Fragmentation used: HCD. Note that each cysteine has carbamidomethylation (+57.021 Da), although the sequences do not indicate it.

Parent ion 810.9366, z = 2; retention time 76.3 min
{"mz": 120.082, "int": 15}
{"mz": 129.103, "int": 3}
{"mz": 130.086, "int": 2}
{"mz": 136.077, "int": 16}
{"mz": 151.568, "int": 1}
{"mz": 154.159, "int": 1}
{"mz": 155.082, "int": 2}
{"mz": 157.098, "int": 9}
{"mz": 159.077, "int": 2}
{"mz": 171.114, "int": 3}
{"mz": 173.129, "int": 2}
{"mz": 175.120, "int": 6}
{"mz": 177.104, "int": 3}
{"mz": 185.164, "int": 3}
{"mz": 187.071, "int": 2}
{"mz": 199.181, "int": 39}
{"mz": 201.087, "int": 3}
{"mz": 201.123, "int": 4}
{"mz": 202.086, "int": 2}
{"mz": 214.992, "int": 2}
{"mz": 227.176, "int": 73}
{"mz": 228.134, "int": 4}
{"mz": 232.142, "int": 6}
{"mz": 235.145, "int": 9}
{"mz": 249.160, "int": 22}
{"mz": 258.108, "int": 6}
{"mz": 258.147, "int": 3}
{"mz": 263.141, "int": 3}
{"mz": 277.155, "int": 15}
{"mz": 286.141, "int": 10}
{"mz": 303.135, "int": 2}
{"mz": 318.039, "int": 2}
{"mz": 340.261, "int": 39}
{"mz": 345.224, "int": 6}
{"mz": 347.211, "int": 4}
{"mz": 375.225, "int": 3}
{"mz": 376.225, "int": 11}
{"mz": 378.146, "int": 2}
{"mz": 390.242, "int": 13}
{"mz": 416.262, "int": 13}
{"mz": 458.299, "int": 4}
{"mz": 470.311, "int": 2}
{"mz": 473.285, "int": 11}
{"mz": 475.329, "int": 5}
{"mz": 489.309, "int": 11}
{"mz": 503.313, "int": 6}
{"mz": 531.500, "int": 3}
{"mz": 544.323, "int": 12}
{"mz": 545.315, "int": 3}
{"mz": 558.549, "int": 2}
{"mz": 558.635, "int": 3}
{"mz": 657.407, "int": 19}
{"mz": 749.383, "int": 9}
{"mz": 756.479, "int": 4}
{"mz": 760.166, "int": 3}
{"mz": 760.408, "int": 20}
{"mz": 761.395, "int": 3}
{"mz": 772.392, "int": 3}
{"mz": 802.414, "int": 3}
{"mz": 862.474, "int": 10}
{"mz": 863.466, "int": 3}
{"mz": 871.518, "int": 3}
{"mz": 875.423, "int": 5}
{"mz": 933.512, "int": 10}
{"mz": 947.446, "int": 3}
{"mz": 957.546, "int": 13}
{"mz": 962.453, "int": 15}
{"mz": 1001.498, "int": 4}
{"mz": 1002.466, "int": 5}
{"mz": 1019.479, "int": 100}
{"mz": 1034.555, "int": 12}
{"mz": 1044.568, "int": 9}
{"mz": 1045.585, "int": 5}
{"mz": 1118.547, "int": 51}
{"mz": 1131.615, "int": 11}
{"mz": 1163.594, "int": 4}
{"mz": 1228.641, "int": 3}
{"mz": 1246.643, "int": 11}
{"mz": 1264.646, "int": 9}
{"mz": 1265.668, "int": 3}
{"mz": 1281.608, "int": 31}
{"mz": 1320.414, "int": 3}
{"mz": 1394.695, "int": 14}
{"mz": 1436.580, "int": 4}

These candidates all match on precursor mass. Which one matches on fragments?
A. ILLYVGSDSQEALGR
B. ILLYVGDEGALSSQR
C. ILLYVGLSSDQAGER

A, ILLYVGSDSQEALGR. b and y ion matches: 12 for A, 9 for B and 9 for C.

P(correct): 99%
Annotation:
1019.479,y10
227.176,b2
1118.547,y11
340.261,b3
199.181,a2
1281.608,y12
249.160,int. LY-CO
136.077,immonium Y
962.453,y9
277.155,int. LY
1394.695,y13
390.242,int. LLY
416.262,y4
376.225,int. LYV
489.309,int. LLYV
235.145,int. YV-CO
175.120,y1
258.108,int. QE
345.224,y3
232.142,y2
875.423,y8
263.141,int. YV
802.414,p-NH3(2+)
201.087,int. EA
171.114,int. LG
Apparently also in the isolation window: VGEATETALTCLVEK, 2+, precursor 810.91. Ions: b2 157.098, b3 286.141, y3 375.225, y6 749.383, y7 862.474, y8 933.512, y9 1034.555, y10 1163.594, y11 1264.646